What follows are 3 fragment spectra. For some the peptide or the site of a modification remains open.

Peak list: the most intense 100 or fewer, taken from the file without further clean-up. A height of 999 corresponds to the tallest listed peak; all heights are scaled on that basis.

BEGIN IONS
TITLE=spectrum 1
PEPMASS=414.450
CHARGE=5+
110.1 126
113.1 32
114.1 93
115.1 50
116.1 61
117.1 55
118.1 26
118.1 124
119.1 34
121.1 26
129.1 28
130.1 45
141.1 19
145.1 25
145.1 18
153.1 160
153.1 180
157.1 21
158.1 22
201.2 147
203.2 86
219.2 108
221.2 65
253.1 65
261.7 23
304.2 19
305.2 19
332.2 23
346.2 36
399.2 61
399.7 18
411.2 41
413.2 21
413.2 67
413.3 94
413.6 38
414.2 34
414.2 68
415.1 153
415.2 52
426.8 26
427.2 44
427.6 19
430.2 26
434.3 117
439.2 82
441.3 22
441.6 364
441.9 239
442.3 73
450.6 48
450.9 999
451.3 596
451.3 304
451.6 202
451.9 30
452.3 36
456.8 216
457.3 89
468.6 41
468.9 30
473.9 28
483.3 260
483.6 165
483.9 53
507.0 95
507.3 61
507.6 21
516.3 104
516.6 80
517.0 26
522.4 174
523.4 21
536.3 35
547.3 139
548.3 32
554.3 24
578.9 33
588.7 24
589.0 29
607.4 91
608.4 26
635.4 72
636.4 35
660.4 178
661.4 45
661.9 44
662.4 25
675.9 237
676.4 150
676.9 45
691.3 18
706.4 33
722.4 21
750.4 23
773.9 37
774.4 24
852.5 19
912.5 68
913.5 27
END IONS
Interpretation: no reliable match

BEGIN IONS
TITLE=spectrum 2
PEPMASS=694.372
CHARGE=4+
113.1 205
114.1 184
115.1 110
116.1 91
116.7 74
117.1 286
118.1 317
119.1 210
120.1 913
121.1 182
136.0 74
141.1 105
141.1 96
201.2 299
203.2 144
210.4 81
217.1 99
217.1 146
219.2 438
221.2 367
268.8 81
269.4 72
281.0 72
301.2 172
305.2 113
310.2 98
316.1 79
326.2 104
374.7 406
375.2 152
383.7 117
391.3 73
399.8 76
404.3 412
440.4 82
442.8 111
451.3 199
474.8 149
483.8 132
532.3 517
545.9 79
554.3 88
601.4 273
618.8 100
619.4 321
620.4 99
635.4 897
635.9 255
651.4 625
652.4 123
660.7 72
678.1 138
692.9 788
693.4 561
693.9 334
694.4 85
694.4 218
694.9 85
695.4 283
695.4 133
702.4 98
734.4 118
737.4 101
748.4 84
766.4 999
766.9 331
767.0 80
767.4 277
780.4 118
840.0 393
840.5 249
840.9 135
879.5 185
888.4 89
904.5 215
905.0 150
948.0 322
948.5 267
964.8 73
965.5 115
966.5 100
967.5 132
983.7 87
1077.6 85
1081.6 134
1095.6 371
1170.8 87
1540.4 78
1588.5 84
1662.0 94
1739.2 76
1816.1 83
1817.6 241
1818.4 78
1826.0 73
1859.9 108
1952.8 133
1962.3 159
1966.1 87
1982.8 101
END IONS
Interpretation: none found

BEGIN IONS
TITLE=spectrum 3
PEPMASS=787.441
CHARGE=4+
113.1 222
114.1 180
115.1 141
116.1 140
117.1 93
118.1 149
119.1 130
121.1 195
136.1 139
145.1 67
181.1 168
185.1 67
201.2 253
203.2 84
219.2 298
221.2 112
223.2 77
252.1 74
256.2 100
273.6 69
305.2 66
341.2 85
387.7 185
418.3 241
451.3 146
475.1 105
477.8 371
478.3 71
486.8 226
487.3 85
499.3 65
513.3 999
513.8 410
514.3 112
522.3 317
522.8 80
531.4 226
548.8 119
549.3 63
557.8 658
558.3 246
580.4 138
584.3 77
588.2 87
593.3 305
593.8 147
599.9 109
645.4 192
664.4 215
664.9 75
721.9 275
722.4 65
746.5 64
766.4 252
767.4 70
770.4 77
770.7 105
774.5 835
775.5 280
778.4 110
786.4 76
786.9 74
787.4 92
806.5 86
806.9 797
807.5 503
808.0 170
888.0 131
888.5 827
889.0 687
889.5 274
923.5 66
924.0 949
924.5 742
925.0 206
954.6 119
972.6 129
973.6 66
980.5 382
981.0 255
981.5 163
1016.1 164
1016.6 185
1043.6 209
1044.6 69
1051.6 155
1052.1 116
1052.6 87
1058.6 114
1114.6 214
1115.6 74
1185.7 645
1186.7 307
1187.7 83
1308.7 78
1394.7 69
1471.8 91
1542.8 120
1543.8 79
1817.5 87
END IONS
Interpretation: [iTRAQ8plex]-K[iTRAQ8plex]K[iTRAQ8plex]SANK[iTRAQ8plex]SAAATPTDDS[Phospho]GTV selected as M+1
Reliability: 35%
Competing matches: [iTRAQ8plex]-K[iTRAQ8plex]K[iTRAQ8plex]SANK[iTRAQ8plex]SAAATPT[Phospho]DDSGTV selected as M+1 (prob. 35%); [iTRAQ8plex]-K[iTRAQ8plex]K[iTRAQ8plex]SANK[iTRAQ8plex]SAAAT[Phospho]PTDDSGTV selected as M+1 (prob. 25%)
Annotated peaks, taking the likeliest candidate:
201.2: y(2)-H2O
219.2: y(2)
558.3: y(5)
584.3: y(12)-H2O^2
664.9: b(4)^2
721.9: b(5)^2
774.5: y(7)
775.5: y(7) M+1
972.6: y(9)
973.6: y(9) M+1
1016.6: y(11)-H3PO4 or b(8)^2
1043.6: y(10)
1044.6: y(10) M+1
1114.6: y(11)
1115.6: y(11) M+1
1185.7: y(12)
1186.7: y(12) M+1

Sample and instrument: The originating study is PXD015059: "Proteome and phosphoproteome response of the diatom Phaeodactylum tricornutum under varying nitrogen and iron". Source species: Phaeodactylum tricornutum. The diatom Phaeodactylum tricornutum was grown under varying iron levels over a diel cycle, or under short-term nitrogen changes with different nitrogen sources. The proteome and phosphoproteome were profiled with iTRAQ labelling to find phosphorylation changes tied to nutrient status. Measured on LTQ Orbitrap Velos. Fragment m/z values are accurate only to about 0.5.